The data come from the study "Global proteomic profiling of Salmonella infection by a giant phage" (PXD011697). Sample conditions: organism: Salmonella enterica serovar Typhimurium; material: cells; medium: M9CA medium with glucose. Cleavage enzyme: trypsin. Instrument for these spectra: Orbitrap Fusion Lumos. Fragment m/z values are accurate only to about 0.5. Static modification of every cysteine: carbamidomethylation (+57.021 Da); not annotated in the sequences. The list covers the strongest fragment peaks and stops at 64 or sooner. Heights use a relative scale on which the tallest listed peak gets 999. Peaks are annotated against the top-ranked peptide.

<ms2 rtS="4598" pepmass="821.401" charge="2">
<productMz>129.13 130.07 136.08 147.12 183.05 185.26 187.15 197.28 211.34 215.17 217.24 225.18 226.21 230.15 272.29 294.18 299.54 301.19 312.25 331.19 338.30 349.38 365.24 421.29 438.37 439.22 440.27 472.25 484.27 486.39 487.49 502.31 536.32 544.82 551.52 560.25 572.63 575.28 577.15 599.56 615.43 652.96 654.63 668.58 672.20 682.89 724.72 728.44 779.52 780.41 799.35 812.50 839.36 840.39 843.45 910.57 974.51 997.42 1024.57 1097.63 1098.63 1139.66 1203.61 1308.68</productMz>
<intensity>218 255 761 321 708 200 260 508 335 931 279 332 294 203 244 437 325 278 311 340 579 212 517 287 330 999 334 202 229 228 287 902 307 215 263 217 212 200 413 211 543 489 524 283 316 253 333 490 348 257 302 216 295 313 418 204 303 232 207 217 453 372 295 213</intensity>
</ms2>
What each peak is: 147.12 [y1 +K] | 294.18 [y2 +M(+15.99)] | 365.24 [y3 +A] | 502.31 [y4 +H] | 615.43 [y5 +L] | 728.44 [y6 +I] | 843.45 [y7 +D] | 974.51 [y8 +M] | 544.82 [y9 2+ +N] | 1203.61 [y10 +D] | 652.96 [y11 2+ +T] | 225.18 [b2 +(-17.03)-QL] | 338.30 [b3 +L] | 439.22 [b4 +T] | 799.35 [b7 +DNM] | 129.13 [y1-H2O] | 130.07 [y1-NH3] | 484.27 [y4-H2O] | 421.29 [b4-H2O] | 536.32 [b5-H2O] | 197.28 [a2] | 812.50 [p-H2O 2+] | 440.27 [b4 isotope]
Candidate peptides: {"(-17.03)-QLLTDNMDILHAM(+15.99)K": "about even", "(-17.03)-QILTDNMDILHAM(+15.99)K": "about even"}